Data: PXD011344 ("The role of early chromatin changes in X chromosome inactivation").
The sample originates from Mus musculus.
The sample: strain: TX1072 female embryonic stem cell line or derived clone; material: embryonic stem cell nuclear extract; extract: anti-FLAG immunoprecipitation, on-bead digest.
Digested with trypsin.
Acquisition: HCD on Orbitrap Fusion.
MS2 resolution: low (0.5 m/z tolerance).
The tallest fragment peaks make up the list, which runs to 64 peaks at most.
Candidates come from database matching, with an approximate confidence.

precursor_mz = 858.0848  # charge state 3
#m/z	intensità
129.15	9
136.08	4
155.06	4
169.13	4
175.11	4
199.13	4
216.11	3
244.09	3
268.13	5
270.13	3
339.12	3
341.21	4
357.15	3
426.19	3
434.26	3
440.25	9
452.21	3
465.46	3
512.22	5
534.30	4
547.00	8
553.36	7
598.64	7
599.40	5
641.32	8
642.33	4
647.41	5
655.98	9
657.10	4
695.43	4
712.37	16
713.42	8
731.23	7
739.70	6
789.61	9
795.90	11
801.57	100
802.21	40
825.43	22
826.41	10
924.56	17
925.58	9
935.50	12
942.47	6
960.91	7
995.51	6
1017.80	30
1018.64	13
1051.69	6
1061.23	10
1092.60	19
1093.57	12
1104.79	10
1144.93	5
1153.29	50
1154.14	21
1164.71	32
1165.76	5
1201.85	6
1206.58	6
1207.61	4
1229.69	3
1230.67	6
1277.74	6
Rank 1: LGPPSSPSAADKEENPAVLAESCFR
Confidence: 99%
Other contenders: -
Calculated monoisotopic mass: 2571.2275 Da
Matched intensity: 55%
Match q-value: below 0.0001
Protein match: Protein EFR3 homolog A (Efr3a, Q8BG67)
Organism: Mus musculus
Neutral mass: 2571.233 Da
Residues the ladder does not order: L1-G2, P7-E14, S22-F24
Peaks accounted for:
175.11 → y1+
512.22 → y4+
641.32 → y5+
712.37 → y6+
825.43 → y7+
924.56 → y8+
995.51 → y9+
1092.60 → y10+
1206.58 → y11+
1017.80 → y19++
1061.23 → y20++
1104.79 → y21++
1153.29 → y22++
1201.85 → y23++
801.57 → y23+++
268.13 → b3+
452.21 → b5+
789.61 → b16++
434.26 → b5-H2O+
642.33 → y5+ iso1
713.42 → y6+ iso1
826.41 → y7+ iso1
1093.57 → y10+ iso1
1207.61 → y11+ iso1